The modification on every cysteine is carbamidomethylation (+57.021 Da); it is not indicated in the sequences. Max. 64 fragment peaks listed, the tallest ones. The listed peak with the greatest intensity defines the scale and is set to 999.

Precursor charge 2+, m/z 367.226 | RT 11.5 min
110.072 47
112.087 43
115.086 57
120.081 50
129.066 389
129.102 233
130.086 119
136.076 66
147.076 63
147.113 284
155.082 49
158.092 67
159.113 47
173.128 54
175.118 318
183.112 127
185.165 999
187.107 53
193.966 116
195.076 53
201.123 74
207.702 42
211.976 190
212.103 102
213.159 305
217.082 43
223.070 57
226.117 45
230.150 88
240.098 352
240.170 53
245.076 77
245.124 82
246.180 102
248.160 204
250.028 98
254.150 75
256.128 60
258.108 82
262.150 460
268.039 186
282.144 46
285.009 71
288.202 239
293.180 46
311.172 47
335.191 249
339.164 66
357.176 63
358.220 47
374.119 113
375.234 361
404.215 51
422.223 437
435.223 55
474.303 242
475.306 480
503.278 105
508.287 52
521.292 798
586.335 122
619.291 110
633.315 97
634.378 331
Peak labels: 147.113 -> y1, 248.160 -> y2, 335.191 -> y3, 422.223 -> y4, 521.292 -> y5, 634.378 -> y6, 213.159 -> b2, 129.102 -> y1-H2O, 130.086 -> y1-NH3, 230.150 -> y2-H2O, 404.215 -> y4-H2O, 503.278 -> y5-H2O, 185.165 -> a2, 358.220 -> p-H2O++
ID: VLVSSTK, 99%
PTMs: none
Formula: C32H60N8O11
Monoisotopic mass: 732.4382 Da
Explained intensity: 42%
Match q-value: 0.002
Order not fixed by the main ion series: none

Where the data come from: The peptides come from proteins digested with trypsin. Recorded with HCD fragmentation (instrument: Q Exactive).